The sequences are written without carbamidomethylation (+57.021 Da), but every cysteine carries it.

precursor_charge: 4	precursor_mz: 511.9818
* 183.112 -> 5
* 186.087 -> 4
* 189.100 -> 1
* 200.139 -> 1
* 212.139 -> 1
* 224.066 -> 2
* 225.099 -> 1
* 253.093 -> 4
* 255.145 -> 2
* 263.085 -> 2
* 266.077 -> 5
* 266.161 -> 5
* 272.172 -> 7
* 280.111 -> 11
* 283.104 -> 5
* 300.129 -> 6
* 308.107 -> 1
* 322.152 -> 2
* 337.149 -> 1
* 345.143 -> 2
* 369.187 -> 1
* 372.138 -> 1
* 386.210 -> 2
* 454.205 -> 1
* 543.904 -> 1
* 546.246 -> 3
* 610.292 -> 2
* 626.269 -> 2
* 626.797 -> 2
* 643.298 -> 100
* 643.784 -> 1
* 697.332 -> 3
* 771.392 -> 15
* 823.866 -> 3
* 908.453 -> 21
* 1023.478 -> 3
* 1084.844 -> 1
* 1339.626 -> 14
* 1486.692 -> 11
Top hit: NGQVCFSTQDHKPCNPR
Probability: 0.99
Mods: only the fixed ones | Calculated monoisotopic mass: 2043.9003 Da | Explained intensity: 88% | Bond coverage: 11 of 16 | Source protein: Protein phosphatase 1B (PPM1B, O75688) | Residues: 159-175 | Stretches of unproven order: N1-Q3, T8-Q9, C14-N15, P16-R17
Assignments:
272.172  y2
546.246  y4
643.298  y5
322.152  y5 2+
771.392  y6
908.453  y7
1023.478  y8
626.797  y10 2+
1339.626  y11
1486.692  y12
823.866  y13 2+
300.129  b3
255.145  y2-NH3
369.187  y3-NH3
626.269  y5-NH3
283.104  b3-NH3
186.087  internal GQ
225.099  internal DH-CO
253.093  internal DH
266.161  internal HK
280.111  internal CF-CO
308.107  internal CF
345.143  internal TQD

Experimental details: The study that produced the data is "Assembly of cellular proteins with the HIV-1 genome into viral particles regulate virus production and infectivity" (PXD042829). Origin (species): Homo sapiens. Experimental condition: strain: SupT1; material: Flag immunoprecipitate from cell lysate. For digestion, trypsin was used. Mass spectrometer: Q Exactive. Where isotope peaks gave a fragment's charge, it was converted to its singly charged m/z.